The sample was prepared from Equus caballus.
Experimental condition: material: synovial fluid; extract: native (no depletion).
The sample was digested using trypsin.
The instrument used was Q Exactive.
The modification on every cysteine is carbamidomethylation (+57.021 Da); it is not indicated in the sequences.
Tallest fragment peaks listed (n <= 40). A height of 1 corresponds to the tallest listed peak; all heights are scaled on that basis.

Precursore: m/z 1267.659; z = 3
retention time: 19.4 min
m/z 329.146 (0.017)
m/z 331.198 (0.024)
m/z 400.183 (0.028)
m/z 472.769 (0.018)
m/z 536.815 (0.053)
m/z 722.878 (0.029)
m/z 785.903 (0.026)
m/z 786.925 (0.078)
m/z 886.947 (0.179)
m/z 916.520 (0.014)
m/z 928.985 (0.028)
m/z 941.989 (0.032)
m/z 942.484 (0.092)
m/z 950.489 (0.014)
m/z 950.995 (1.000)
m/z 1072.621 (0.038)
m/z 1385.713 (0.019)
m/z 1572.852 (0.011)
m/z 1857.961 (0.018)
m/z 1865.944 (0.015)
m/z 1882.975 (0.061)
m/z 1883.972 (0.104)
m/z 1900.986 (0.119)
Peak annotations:
  941.989 y17-H2O++
  942.484 y17-NH3++
  950.995 y17++
  1882.975 b19-H2O
  1883.972 b19-NH3
  1900.986 b19
What it could be:
#1 VAASGLNTLLEGDGQFTLLAPTNEAFEKIPAETLNR [60%]
Neutral mass: 3799.955 Da